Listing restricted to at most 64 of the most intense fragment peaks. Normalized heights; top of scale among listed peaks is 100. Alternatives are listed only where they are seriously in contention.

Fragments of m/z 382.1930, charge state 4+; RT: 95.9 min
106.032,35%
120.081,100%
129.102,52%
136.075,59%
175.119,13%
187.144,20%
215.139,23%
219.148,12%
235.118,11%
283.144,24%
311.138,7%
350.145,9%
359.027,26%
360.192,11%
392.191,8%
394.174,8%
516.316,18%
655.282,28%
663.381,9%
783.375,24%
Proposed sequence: KKGC[Carbamidomethyl]PPDDIENPR (prob. 90%)
Formula: C63H104N20O22S | Monoisotopic mass: 1524.7355 Da | Error: +4.9 ppm | Matched intensity: 20% | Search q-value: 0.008 | From protein: Integrin beta-1 (ITGB1, P05556) | Protein positions: 72-84 | Organism: Homo sapiens | Observed mass: 1524.743 Da | Order not shown by the fragments: G3-D7, D8-P12
Interpreted peaks:
129.102	b2(2+)
783.375	b7
175.119	y1
392.191	b7(2+)

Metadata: Sample source (organism): Homo sapiens. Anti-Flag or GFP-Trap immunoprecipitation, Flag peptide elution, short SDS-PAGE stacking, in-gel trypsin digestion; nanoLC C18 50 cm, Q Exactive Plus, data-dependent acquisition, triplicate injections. Sample details: strain: MiaPaCa-2; material: cell lysate immunoprecipitate; genotype: Flag-NUPR1 overexpression; treatment: control (complete DMEM); time: 24 h; extract: anti-Flag immunoprecipitation. Digestion protease: trypsin. Acquired on Q Exactive Plus with HCD.